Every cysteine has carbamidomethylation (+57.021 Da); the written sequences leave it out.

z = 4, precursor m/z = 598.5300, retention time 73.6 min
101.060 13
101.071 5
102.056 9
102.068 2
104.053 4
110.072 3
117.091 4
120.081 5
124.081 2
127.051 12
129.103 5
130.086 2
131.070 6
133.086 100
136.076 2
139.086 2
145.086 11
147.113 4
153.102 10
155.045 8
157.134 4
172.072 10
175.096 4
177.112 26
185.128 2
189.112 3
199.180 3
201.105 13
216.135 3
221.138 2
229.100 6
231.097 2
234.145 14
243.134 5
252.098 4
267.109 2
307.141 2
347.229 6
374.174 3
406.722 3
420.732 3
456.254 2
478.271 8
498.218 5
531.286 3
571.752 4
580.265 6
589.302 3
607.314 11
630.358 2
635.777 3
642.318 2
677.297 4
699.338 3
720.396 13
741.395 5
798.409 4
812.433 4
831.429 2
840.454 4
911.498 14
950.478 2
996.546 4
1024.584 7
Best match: GNPMSEQGVHEFQTEIEMLSK (strong)
Modified residues: none
Elemental formula: C101H159N27O36S2
Monoisotopic mass: 2390.0882 Da
Precursor error: +1.1 ppm
Intensity explained: 28%
Bonds covered: 8 of 20
Neutral mass: 2390.091 Da
Marked peaks:
y2: 234.145
y6: 720.396
y5: 607.314
b2: 172.072
Imm-E: 102.056
y4: 478.271
b2-NH3: 155.045
y3: 347.229
y1-H2O: 129.103
Imm-Q: 101.071
Imm-F: 120.081
b3-NH3: 252.098
Imm-M: 104.053
y1: 147.113
y5-H2O: 589.302
Imm-H: 110.072
int IEM: 374.174
y2-H2O: 216.135
y8: 950.478
y1-NH3: 130.086
y7-H2O: 831.429

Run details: Proteolysis: trypsin. Mass spectrometer: Q Exactive HF. Fragmentation method: HCD.